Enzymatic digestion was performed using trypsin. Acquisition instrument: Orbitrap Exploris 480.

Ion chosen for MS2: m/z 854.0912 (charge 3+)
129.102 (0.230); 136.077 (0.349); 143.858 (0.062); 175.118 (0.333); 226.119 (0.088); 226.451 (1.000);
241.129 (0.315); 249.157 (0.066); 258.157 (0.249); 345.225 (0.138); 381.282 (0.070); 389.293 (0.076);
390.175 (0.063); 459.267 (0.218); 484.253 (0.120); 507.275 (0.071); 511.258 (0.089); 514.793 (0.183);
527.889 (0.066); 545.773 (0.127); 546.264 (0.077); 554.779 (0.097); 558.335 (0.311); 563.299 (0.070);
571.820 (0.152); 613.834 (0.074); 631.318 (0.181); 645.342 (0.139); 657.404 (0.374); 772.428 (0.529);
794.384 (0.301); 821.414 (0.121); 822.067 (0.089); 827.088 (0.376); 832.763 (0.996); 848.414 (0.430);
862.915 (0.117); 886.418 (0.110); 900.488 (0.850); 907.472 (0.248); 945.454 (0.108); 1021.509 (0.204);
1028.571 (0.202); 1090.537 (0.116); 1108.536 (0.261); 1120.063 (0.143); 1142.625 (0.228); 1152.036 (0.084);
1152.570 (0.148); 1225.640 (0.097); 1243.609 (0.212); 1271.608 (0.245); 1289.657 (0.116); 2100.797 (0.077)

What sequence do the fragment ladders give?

Charge 3+ and m/z 854.0912 put the neutral mass of the precursor at 2559.252 Da.

y series, read from the C-terminus, beginning at water plus a proton (19.018):
y1 175.118: +156.100 = R
y3 345.225: +170.107 = a gap that fits A + V, or G + L/I (order open)
y4 459.267: +114.042 = N
y5 558.335: +99.068 = V
y6 657.404: +99.069 = V
y7 772.428: +115.024 = D
y8 900.488: +128.060 = Q
y9 1028.571: +128.083 = K
y10 1142.625: +114.054 = N
y11 1289.657: +147.032 = M(+15.99)
Remaining mass between the last y ion and MH+: 1270.60 = a stretch of undetermined residues

b ladder, starting at 1.007 for a proton, read from the N-terminus:
b2 258.157: +257.150 = a gap that fits E + K, or R + T (order open)
b4 484.253: +226.096 = a gap that fits E + P (order open)
b5 631.318: +147.065 = F
b6 794.384: +163.066 = Y
b7 907.472: +113.088 = L/I
b8 1021.509: +114.037 = N
b9 1108.536: +87.027 = S
b10 1271.608: +163.072 = Y

These steps get as far as [257.150][226.096]FYLNSYM[Oxidation]NKQDVVN[170.107]R, leaving the gaps open. Mass does not tell L from I, so L stands for either.

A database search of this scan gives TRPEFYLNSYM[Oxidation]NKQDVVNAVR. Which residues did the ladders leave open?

The gap of 257.150 is TR, calculated 257.149.
The gap of 226.096 is PE, calculated 226.095.
The gap of 170.107 is AV, calculated 170.106.
The whole peptide comes to 2559.254 Da, against 2559.252 measured.

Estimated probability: 0.99
Explained peaks:
- imm(Y), 136.077
- y1, 175.118
- b2-NH3, 241.129
- b2, 258.157
- y3, 345.225
- y4, 459.267
- b4, 484.253
- b8++, 511.258
- y9++, 514.793
- b9-H2O++, 545.773
- b9-NH3++, 546.264
- b9++, 554.779
- y5, 558.335
- y10-NH3++, 563.299
- y10++, 571.820
- b5, 631.318
- y11++, 645.342
- y6, 657.404
- y7, 772.428
- b6, 794.384
- p-CH4SO+++, 832.763
- p-NH3+++, 848.414
- b14-NH3++, 886.418
- y8, 900.488
- b7, 907.472
- b8, 1021.509
- y9, 1028.571
- b9-H2O, 1090.537
- b9, 1108.536
- y10, 1142.625
- a10, 1243.609
- b10, 1271.608
- y11, 1289.657